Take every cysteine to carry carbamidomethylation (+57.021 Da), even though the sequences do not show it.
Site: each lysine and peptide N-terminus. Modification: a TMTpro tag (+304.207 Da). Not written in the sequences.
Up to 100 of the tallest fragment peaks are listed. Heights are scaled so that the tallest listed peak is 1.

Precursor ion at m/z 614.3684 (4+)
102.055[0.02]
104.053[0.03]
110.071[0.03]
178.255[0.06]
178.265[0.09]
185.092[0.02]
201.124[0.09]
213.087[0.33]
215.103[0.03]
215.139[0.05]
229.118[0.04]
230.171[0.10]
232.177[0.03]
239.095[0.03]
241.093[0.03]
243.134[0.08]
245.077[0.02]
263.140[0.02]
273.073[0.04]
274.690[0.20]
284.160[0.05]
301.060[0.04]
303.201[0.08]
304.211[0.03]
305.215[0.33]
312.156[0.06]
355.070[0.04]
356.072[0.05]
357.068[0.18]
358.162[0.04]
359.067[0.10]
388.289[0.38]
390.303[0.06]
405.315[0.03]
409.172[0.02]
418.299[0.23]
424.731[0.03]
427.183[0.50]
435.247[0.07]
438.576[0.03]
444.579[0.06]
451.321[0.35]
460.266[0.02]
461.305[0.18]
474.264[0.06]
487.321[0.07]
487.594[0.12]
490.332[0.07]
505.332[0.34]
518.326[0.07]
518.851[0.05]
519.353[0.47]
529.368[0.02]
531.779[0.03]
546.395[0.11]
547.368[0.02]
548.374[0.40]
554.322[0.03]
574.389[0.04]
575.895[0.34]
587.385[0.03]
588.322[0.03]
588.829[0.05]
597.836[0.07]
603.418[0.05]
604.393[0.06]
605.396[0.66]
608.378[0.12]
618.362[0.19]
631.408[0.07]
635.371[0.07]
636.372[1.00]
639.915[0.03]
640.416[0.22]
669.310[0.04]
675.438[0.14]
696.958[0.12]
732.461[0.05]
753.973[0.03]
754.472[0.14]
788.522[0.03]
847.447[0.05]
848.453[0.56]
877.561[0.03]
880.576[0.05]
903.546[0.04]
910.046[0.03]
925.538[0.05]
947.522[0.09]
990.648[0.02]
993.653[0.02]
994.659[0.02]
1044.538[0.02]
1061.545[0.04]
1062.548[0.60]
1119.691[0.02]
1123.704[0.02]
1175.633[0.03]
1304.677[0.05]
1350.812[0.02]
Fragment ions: imm. E (102.055), imm. M (104.053), int PD-CO (185.092), int DL-CO (201.124), int PD (213.087), int DV (215.103), int LE-CO (215.139), int DL (229.118), int LE (243.134), y2++ (274.690), y3++ (303.201), cleaved tag (305.215), int PDV (312.156), int DLE (358.162), a1 (390.303), b1 (418.299), int PDVD (427.183), y1 (451.321), b2-H2O (487.321), int KG (490.332), b2 (505.332), y4++ (519.353), int LK (546.395), y2 (548.374), y5++ (575.895), y3-H2O (587.385), int LKG (603.418), y3 (605.396), a3 (608.378), b3-H2O (618.362), y6-H2O++ (631.408), b3 (636.372), y6++ (640.416), int PDVDLE (669.310), int ELK (675.438), y7++ (696.958), int ELKG (732.461), y8++ (754.472), int LELK (788.522), b5 (848.453), y11++ (910.046), b11++ (925.538), b6 (947.522), b7-H2O (1044.538), b7 (1062.548), b8 (1175.633), b9 (1304.677)
Sequence: ISMPDVDLELKGPK (99%)
Monoisotopic mass: 2453.4385 Da
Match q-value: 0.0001
From protein: AHNAK nucleoprotein (Ahnak, E9Q616)
Position in protein: 4627-4640
Species: Mus musculus
Precursor neutral mass: 2453.444 Da
Order not shown by the fragments: P4-D5

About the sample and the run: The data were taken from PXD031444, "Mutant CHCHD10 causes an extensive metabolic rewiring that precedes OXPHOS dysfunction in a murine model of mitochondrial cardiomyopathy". Biological source: Mus musculus. Recorded for this sample: material: heart. The enzyme used for digestion was trypsin. Spectra were recorded on Orbitrap Fusion Lumos using HCD fragmentation.